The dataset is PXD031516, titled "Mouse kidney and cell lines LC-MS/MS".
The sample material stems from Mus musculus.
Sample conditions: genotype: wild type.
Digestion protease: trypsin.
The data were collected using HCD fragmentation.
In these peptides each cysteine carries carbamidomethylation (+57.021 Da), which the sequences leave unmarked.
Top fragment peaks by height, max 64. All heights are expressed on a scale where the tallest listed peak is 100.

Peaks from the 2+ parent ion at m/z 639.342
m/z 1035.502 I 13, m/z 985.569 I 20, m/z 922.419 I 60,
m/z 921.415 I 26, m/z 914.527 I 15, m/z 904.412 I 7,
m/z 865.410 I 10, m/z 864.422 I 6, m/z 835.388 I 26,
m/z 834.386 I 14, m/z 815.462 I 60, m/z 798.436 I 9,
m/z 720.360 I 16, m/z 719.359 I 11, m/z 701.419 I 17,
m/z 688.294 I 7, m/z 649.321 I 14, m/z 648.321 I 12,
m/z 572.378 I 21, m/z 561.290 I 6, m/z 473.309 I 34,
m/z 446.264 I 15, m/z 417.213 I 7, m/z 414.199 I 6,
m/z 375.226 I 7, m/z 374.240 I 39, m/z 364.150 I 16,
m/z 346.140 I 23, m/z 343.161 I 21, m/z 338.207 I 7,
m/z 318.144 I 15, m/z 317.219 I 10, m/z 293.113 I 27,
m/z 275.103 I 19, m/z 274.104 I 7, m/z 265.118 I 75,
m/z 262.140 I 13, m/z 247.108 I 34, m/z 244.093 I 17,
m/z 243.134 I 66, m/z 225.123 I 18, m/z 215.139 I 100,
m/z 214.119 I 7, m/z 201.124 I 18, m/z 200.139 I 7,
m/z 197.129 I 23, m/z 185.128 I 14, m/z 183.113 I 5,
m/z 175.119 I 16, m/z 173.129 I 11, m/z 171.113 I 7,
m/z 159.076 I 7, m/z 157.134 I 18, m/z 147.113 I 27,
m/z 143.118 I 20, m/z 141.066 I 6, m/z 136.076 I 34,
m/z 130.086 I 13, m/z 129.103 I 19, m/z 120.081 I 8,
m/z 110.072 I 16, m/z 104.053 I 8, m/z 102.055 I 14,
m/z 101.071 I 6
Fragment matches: 147.113 y1 +K, 317.219 y3 +GI, 374.240 y4 +G, 473.309 y5 +V, 572.378 y6 +V, 701.419 y7 +E, 815.462 y8 +N, 914.527 y9 +V, 985.569 y10 +A, 293.113 b2 +EY, 364.150 b3 +A, 129.103 y1-H2O, 130.086 y1-NH3, 798.436 y8-NH3, 275.103 b2-H2O, 346.140 b3-H2O, 688.294 b6-H2O, 102.055 a1, 265.118 a2, 214.119 int VGG, 343.161 int VNE, 414.199 int AVNE, 136.076 immonium Y
Rank 1: EYAVNEVVGGIK
Chance of being right: 99%
Monoisotopic mass: 1276.6663 Da
Share of listed intensity explained: 43%
Bond coverage: 9 of 11
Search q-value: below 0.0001
Organism: Mus musculus
Measured neutral mass: 1276.669 Da
Stretches of unproven order: E1-Y2, G10-I11